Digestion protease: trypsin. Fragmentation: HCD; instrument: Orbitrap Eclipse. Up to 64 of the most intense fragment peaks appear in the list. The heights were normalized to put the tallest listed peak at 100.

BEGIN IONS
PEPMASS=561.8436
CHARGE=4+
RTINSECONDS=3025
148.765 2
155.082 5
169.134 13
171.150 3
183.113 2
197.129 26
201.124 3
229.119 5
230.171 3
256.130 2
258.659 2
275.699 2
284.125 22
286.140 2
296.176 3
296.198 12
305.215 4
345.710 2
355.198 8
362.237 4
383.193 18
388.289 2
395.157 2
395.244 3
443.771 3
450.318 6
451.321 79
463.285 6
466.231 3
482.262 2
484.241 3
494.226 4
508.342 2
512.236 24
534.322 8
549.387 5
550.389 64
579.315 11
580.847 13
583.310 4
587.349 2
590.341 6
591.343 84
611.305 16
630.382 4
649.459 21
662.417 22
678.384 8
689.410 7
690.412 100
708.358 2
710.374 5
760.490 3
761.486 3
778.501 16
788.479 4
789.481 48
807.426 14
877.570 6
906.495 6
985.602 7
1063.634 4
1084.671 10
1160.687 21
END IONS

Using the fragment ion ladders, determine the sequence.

Taking the precursor at m/z 561.8436 with its charge of 4+, we get a neutral mass of 2243.345 Da.

Series: y; read from: C-terminus; start: water plus a proton (19.018):
y1 451.321: +432.303 = K(+304.21)
y2 550.389: +99.068 = V
y3 649.459: +99.070 = V
y4 778.501: +129.042 = E
y5 877.570: +99.069 = V
y? 1063.634: +186.064 = a gap that fits W, or A + D, or E + G (order open)
y? 1160.687: +97.053 = P
Step from the final y ion to the whole peptide (MH+): 1083.67 = a gap of unknown composition

b fragments, read from the N-terminus, starting with one proton (1.007):
b1 362.237: +361.230 = G with the terminal +304.21
b2 463.285: +101.048 = T
b3 534.322: +71.037 = A
b4 591.343: +57.021 = G
b5 690.412: +99.069 = V
b6 789.481: +99.069 = V
b8 985.602: +196.121 = a gap that fits P + V (order open)
b9 1084.671: +99.069 = V

Combined: [TMTpro]-GTAGVV<196.121>VP<186.064>VEVVK[TMTpro]. These steps give only the mass of each gap.

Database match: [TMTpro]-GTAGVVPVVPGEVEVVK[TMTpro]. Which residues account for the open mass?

196.121 = PV (calculated 196.121)
186.064 = GE (calculated 186.064)
Peptide mass: 2243.339 Da (calculated).

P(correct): 99%
Annotated peaks: 155.082 int. PG, 169.134 int. VP-28, 197.129 int. VP, 201.124 int. EV-28, 229.119 int. EV, 275.699 y2^2, 284.125 int. PGE, 286.140 int. GEV, 296.198 int. VVP, 305.215 cleaved tag, 362.237 b1, 383.193 int. VPGE, 451.321 y1, 463.285 b2, 512.236 int. PGEVE, 534.322 b3, 550.389 y2, 579.315 int. PVVPGE, 580.847 y8^2, 591.343 b4, 611.305 int. PGEVEV, 630.382 y9^2, 649.459 y3, 662.417 a5, 690.412 b5, 760.490 y4-18, 761.486 a6, 778.501 y4, 789.481 b6, 877.570 y5, 985.602 b8, 1063.634 y7, 1084.671 b9, 1160.687 y8